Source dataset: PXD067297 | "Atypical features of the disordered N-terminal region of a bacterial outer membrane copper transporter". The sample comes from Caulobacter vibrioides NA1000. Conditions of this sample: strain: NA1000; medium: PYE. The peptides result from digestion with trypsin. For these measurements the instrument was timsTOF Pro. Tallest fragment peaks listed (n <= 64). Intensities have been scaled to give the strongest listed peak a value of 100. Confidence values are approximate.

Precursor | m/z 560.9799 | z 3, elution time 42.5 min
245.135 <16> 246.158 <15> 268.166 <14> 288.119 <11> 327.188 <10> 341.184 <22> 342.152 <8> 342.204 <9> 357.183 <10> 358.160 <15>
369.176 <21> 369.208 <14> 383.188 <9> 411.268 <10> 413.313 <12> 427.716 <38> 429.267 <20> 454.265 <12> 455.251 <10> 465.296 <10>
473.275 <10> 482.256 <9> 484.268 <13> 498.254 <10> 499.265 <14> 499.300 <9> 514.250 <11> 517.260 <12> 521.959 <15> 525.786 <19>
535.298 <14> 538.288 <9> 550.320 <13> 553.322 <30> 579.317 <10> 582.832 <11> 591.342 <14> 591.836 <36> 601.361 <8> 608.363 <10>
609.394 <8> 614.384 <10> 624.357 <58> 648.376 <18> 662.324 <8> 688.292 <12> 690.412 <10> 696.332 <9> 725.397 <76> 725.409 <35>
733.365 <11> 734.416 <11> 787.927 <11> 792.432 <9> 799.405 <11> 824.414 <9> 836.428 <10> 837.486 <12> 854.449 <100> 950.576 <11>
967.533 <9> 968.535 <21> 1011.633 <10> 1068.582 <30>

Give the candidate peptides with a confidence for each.
VDATIITLETAVHAAR
Conf.: 0.99

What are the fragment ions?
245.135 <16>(unknown) 246.158 <15>(y2) 268.166 <14>(unknown) 288.119 <11>(int. DAT) 327.188 <10>(unknown) 341.184 <22>(unknown) 342.152 <8>(unknown) 342.204 <9>(unknown) 357.183 <10>(unknown) 358.160 <15>(unknown)
369.176 <21>(b4-H2O) 369.208 <14>(unknown) 383.188 <9>(unknown) 411.268 <10>(unknown) 413.313 <12>(unknown) 427.716 <38>(unknown) 429.267 <20>(unknown) 454.265 <12>(unknown) 455.251 <10>(unknown) 465.296 <10>(unknown)
473.275 <10>(unknown) 482.256 <9>(b5-H2O) 484.268 <13>(y9^2) 498.254 <10>(unknown) 499.265 <14>(unknown) 499.300 <9>(unknown) 514.250 <11>(unknown) 517.260 <12>(unknown) 521.959 <15>(unknown) 525.786 <19>(y10-H2O^2)
535.298 <14>(unknown) 538.288 <9>(unknown) 550.320 <13>(unknown) 553.322 <30>(y5) 579.317 <10>(unknown) 582.832 <11>(y11-NH3^2) 591.342 <14>(y11^2) 591.836 <36>(unknown) 601.361 <8>(unknown) 608.363 <10>(unknown)
609.394 <8>(unknown) 614.384 <10>(unknown) 624.357 <58>(y6) 648.376 <18>(unknown) 662.324 <8>(unknown) 688.292 <12>(unknown) 690.412 <10>(unknown) 696.332 <9>(unknown) 725.397 <76>(unknown) 725.409 <35>(y7)
733.365 <11>(unknown) 734.416 <11>(unknown) 787.927 <11>(unknown) 792.432 <9>(unknown) 799.405 <11>(unknown) 824.414 <9>(unknown) 836.428 <10>(y8-H2O) 837.486 <12>(unknown) 854.449 <100>(y8) 950.576 <11>(unknown)
967.533 <9>(y9) 968.535 <21>(unknown) 1011.633 <10>(unknown) 1068.582 <30>(y10)

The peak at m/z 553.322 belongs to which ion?
The signal at m/z 553.322 corresponds to y5, namely the last 5 residues (VHAAR), charge 1+.

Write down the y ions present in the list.
y2, y5, y6, y7, y8, y9, y10 and y11.

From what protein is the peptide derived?
Host cell attachment protein (CCNA_02604, A0A0H3CAZ2), residues 118 to 133.